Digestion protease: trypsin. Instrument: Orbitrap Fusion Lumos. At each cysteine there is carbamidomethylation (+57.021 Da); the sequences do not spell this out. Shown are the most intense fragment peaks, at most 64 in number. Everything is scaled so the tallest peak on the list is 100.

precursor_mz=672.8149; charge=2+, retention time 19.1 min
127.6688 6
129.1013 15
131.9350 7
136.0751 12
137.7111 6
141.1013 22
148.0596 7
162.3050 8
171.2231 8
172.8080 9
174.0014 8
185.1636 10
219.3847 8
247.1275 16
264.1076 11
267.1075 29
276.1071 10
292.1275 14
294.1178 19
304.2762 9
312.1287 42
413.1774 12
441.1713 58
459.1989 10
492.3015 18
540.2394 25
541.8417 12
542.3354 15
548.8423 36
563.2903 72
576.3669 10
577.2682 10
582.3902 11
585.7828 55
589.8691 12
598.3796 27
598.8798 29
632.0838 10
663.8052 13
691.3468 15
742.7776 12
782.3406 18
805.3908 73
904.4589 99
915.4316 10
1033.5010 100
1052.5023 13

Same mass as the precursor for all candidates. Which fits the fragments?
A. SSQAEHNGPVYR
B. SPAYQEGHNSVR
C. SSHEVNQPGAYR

C, SSHEVNQPGAYR.

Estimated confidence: high
Fragment assignments:
y(5) 563.2903
y(6) +Q 691.3468
y(7) +N 805.3908
y(8) +V 904.4589
y(9) +E 1033.5010
y(10)^2 +H 585.7828
b(3) +SSH 312.1287
b(4) +E 441.1713
b(5) +V 540.2394
b(7) +NQ 782.3406
y(10)-17^2 577.2682
b(3)-18 294.1178
a(4) 413.1774
prec-18^2 663.8052
internal-HE 267.1075
internal-GAY 292.1275
Y immonium 136.0751